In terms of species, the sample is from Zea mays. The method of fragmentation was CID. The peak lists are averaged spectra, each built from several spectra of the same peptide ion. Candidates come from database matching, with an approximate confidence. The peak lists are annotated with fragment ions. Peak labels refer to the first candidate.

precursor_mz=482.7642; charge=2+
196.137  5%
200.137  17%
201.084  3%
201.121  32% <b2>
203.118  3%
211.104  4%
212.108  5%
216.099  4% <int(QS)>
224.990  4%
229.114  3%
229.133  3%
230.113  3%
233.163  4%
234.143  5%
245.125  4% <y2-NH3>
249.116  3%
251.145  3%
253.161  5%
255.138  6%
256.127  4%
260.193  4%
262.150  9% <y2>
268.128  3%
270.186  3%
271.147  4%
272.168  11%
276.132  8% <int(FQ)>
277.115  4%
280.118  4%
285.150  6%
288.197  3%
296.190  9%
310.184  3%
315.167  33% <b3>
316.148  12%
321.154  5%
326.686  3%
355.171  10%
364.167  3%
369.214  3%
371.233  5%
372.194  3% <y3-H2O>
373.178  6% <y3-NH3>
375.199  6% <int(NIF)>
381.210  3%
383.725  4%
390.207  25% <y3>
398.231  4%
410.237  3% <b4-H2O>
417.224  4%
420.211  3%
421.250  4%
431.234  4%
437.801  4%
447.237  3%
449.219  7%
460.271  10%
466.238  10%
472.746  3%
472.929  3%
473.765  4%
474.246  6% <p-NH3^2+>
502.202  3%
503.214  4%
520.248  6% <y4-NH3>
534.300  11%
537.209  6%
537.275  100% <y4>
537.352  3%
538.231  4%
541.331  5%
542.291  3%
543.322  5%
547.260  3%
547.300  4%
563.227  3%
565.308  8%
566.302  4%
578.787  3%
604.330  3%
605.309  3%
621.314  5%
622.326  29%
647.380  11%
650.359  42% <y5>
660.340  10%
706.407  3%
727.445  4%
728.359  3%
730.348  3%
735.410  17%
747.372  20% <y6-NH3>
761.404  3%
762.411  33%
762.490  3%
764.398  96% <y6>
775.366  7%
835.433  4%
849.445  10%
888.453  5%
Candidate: SLNIFQSR - 99%
Modified residues: none
Theoretical neutral mass: 963.5138 Da